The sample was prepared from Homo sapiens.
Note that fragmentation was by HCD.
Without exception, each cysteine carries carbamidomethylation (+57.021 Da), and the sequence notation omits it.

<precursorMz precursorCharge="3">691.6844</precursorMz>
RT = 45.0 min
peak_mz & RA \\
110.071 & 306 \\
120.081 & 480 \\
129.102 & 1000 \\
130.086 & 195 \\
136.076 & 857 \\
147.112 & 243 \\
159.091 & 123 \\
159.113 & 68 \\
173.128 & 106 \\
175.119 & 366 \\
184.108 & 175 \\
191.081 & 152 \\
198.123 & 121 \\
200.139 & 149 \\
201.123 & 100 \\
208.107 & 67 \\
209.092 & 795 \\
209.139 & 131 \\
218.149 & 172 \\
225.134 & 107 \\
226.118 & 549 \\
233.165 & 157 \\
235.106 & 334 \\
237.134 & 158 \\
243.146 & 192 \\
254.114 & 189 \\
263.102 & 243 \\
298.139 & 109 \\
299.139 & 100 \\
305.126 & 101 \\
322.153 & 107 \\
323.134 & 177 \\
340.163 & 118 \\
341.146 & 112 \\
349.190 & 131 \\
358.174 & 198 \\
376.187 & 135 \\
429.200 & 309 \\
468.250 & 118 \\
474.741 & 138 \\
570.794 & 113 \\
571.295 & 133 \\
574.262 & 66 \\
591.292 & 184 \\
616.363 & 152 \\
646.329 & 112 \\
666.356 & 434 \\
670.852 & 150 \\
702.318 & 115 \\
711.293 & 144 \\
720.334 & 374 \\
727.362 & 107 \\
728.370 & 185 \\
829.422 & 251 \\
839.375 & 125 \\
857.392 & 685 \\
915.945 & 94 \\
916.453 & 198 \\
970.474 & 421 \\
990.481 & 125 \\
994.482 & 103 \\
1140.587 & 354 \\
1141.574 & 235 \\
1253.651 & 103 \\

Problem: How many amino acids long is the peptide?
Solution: It has 18 residues.

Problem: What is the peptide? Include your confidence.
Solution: NKDFIDSLGLLHEQNMAK 99%

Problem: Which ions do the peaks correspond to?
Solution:
- 110.071: immonium H
- 120.081: immonium F
- 129.102: y1-H2O
- 130.086: y1-NH3
- 147.112: y1
- 200.139: y2-H2O
- 201.123: y2-NH3
- 218.149: y2
- 225.134: b2-H2O
- 226.118: b2-NH3
- 235.106: internal DF-CO
- 243.146: b2
- 263.102: internal DF
- 340.163: b3-H2O
- 341.146: b3-NH3
- 349.190: y3
- 358.174: b3
- 376.187: internal DFI
- 429.200: y7++
- 570.794: y10++
- 571.295: y10++ iso1
- 574.262: y5-NH3
- 591.292: y5
- 670.852: y12++
- 702.318: y6-H2O
- 720.334: y6
- 728.370: y13++
- 839.375: y7-H2O
- 857.392: y7
- 915.945: y16++
- 916.453: y16++ iso1
- 970.474: y8
- 990.481: b9
- 1140.587: y10
- 1253.651: y11

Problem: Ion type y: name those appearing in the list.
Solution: y1, y2, y3, y5, y6, y7, y8, y10, y11, y12, y13 and y16.